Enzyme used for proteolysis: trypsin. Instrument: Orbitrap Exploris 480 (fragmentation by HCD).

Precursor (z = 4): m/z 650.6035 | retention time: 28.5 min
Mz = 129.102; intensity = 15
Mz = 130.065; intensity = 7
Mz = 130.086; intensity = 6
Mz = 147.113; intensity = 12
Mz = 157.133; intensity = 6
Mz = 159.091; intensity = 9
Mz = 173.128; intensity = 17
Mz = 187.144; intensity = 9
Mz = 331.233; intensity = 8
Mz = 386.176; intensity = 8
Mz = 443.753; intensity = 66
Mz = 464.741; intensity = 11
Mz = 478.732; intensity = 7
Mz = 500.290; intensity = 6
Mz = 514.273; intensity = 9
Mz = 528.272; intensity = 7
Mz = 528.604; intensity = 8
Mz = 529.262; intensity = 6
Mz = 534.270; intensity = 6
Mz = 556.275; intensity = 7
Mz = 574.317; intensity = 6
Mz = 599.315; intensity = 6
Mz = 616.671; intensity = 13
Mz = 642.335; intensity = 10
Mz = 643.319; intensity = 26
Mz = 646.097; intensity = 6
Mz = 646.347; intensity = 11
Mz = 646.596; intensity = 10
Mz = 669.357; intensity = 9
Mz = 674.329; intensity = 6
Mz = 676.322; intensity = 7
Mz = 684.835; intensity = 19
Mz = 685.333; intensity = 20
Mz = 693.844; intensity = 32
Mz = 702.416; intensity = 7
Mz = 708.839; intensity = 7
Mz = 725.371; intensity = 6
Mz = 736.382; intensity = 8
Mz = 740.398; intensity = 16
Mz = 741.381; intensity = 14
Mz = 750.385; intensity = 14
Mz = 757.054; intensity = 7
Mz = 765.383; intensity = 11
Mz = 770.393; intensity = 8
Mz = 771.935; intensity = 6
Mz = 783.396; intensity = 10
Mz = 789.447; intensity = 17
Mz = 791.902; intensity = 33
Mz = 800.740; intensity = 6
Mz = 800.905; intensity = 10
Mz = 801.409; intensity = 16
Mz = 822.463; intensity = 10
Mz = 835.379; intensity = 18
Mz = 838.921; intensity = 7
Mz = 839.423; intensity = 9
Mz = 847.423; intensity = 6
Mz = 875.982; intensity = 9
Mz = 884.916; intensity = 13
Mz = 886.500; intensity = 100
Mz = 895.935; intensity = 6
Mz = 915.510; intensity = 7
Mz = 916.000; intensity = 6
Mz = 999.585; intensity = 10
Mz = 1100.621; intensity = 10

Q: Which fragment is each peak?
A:
  147.113 y1
  331.233 y3
  574.317 y5
  702.416 y6
  789.447 y7
  886.500 y8
  443.753 y8++
  999.585 y9
  500.290 y9++
  1100.621 y10
  771.935 y14++
  822.463 y15++
  915.510 y16++
  386.176 b3
  514.273 b4
  642.335 b5
  770.393 b6
  478.732 b7++
  529.262 b8++
  643.319 b10++
  693.844 b11++
  750.385 b12++
  800.905 b13++
  534.270 b13+++
  757.054 b19+++
  129.102 y1-H2O
  130.086 y1-NH3
  684.835 b11-H2O++
  685.333 b11-NH3++
  741.381 b12-H2O++
  791.902 b13-H2O++
  646.097 precursor-H2O++++
  646.347 precursor-NH3++++
  556.275 PSKQD internal
  669.357 PSKQDL internal
  159.091 imm. W
  646.596 precursor-NH3++++ M+1
  801.409 b13++ M+1

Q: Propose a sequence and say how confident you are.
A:
1. RNDKQQWTLDTLTLPSKQDLAK, high, 99%

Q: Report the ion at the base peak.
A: m/z 886.500 represents y8, namely the last 8 residues (PSKQDLAK), charge 1+.

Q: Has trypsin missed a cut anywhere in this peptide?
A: Yes: after R1, K4 and K17 (3 in all).

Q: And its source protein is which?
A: OmpA/MotB domain protein (Amuc_0682, B2UPY4), residues 165 to 186.